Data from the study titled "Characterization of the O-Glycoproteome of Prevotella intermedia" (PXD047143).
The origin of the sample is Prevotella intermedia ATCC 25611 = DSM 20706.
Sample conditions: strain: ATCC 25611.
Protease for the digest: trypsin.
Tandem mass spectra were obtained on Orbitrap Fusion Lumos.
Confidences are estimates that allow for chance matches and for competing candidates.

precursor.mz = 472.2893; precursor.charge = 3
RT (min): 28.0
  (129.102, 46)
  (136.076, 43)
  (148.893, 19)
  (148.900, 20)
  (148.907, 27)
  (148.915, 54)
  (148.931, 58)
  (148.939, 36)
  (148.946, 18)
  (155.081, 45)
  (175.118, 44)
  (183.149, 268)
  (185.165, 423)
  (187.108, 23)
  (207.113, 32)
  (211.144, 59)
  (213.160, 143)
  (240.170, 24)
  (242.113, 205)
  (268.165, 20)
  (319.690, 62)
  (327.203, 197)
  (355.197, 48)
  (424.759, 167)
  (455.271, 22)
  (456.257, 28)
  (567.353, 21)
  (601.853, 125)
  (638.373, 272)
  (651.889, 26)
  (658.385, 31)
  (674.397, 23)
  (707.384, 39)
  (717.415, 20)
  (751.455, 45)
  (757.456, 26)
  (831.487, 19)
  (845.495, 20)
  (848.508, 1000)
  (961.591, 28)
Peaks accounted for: 175.118 is y1 +R, 638.373 is y5, 319.690 is y5^2, 751.455 is y6 +L, 848.508 is y7 +P, 424.759 is y7^2, 961.591 is y8 +I, 601.853 is y11^2 +SGP, 213.160 is b2 +IV, 567.353 is b6, 831.487 is y7-NH3, 185.165 is a2, 155.081 is internal GP, 183.149 is internal PI-CO, 187.108 is internal VS, 211.144 is internal PI, 242.113 is internal SGP, 268.165 is internal GPI, 355.197 is internal SGPI, 674.397 is internal PLPTHK
Match: IVSGPIPLPTHKR
Confidence: near certain
Modified residues: none
Elemental formula: C65H111N19O16
Backbone bonds with an ion: 6 of 12
Protein: Small ribosomal subunit protein uS10 (rpsJ, A0A0H5B636)
Location: 34-46
Observed mass: 1413.846 Da
Peptide ends: one end was not made by the enzyme